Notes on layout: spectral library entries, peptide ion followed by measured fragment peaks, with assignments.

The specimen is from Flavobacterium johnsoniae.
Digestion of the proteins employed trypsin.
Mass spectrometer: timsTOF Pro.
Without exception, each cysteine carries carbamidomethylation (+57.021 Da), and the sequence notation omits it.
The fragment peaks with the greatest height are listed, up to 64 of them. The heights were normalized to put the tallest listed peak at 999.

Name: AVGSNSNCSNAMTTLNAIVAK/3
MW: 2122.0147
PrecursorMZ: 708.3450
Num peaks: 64
208.034 97
396.135 108
429.206 129 b5
466.279 72
478.681 74
487.195 190
501.334 107 y5
516.238 93 b6
522.712 78
531.720 118
550.726 122
586.792 80
595.292 67
598.357 85 y6-17
599.297 80
615.377 661 y6
634.244 101
647.296 99
671.311 75
680.779 172
684.997 68
702.353 90 prec-18(3+)
710.319 282
710.738 119
714.366 82
728.473 519 y7
747.376 83 y14(2+)
804.284 114
804.374 68
829.513 626 y8
840.365 93
845.875 67
875.315 161
888.964 217
890.470 97
895.388 83
910.340 85
917.365 103
930.562 999 y9
947.382 135
967.962 244 y19-18(2+)
991.393 81 b10
1044.404 87 b11-18
1061.593 203 y10
1062.426 602 b11
1089.371 98
1132.638 98 y11
1135.649 69
1176.465 69
1259.514 260
1298.525 166
1316.478 119
1550.716 150
1596.738 112
1693.728 269 b17
1725.847 210
1792.874 89
1835.079 126
1872.861 186
1908.737 101
1916.885 132
1920.905 175
1936.839 92
2088.011 284
Est. probability: 99%